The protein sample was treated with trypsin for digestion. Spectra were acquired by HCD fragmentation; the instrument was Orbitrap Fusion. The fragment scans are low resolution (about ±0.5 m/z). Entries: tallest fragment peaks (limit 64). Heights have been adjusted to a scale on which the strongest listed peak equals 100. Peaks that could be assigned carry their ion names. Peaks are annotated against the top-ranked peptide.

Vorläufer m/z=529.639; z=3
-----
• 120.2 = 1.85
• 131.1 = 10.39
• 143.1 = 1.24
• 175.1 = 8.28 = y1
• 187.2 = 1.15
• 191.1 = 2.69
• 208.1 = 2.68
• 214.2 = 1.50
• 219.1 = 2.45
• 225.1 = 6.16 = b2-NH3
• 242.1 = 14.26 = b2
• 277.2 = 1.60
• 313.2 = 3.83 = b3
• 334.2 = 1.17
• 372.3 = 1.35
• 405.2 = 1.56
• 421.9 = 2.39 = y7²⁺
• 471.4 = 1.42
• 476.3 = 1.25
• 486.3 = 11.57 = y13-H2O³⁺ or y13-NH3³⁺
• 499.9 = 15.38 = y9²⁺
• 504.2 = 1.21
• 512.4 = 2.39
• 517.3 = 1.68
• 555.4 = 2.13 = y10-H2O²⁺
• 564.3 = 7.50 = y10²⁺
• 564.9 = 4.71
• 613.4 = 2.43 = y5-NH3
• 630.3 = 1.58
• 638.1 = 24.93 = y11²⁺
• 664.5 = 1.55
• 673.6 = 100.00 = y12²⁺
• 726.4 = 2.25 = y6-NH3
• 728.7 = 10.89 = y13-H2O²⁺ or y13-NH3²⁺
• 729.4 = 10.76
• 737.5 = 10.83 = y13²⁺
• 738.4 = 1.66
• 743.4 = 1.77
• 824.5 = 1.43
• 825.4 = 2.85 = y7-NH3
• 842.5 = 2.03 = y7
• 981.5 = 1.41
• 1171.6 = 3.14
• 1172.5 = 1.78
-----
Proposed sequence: LQAFEGVVIAIRN(deam)R (highly likely, 95%)
Elemental formula: C71H119N21O20
Calculated monoisotopic mass: 1585.8940 Da
Share of listed intensity explained: 77%
Measured neutral mass: 1585.895 Da
Residues whose order the peaks leave open: G6-V7, V8-N13